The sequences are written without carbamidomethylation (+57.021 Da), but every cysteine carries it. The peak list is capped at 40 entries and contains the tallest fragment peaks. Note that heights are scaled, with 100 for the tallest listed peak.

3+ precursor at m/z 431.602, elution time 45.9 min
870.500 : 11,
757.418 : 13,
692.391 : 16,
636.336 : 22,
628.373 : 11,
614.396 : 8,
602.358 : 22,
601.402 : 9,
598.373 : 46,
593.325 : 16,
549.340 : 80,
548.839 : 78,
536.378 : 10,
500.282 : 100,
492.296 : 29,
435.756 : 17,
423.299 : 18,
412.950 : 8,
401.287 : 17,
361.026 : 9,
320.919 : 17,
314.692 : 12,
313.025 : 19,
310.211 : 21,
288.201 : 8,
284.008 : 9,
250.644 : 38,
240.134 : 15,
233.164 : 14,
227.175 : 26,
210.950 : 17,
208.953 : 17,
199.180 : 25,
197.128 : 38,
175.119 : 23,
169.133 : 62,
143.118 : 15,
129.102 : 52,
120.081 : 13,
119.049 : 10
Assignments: 169.133: a2, 175.119: y1, 197.128: b2, 199.180: internal LL-CO, 227.175: internal LL, 250.644: y4++, 310.211: b3, 314.692: y5++, 423.299: b4, 435.756: y7++, 492.296: y8++, 500.282: y4, 536.378: b5, 548.839: y9++, 549.340: y9++ M+1, 598.373: y10++, 628.373: y5, 757.418: y6, 870.500: y7
ID: PVLLLEKPLDR (99%)
Explained intensity: 66%
Bond coverage: 8 of 10
Organism: Homo sapiens
Observed mass: 1291.784 Da
Order taken from the database: P8-D10

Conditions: This one is from Homo sapiens. How were the ions fragmented? By HCD.